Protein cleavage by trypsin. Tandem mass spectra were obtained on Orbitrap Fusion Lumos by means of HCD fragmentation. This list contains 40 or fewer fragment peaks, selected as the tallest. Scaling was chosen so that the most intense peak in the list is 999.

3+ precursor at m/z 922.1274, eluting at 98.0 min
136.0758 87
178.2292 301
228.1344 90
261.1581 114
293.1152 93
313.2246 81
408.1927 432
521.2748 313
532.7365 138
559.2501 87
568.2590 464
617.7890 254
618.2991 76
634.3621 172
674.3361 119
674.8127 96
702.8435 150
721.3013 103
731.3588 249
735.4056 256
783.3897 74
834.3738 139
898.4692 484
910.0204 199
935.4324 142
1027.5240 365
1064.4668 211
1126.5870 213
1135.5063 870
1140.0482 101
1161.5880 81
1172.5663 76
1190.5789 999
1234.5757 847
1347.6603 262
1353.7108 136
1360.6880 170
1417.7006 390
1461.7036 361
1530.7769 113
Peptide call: DFGTHYITEAVLGGIYEYTLIM(ox)NK
Match confidence: 99%
Elemental formula: C127H190N28O39S; Calculated monoisotopic mass: 2763.3466 Da; Precursor mass error: +5.0 ppm; Explained intensity: 90%; Cleavages seen: 17 of 23; Precursor neutral mass: 2763.360 Da
Fragment assignments:
- y2, 261.1581
- y3, 408.1927
- y4, 521.2748
- y5, 634.3621
- y6, 735.4056
- y7, 898.4692
- y8, 1027.5240
- y9, 1190.5789
- y11, 1360.6880
- y12, 1417.7006
- y13, 1530.7769
- b6, 721.3013
- b7, 834.3738
- b8, 935.4324
- b9, 1064.4668
- b9^2, 532.7365
- b10, 1135.5063
- b10^2, 568.2590
- b11, 1234.5757
- b11^2, 617.7890
- b12, 1347.6603
- b12^2, 674.3361
- b13^2, 702.8435
- b14, 1461.7036
- b14^2, 731.3588
- y9-64, 1126.5870
- y9-18, 1172.5663
- y12-64, 1353.7108
- b10-18^2, 559.2501
- internal LGG, 228.1344
- internal YE, 293.1152
- Y immonium, 136.0758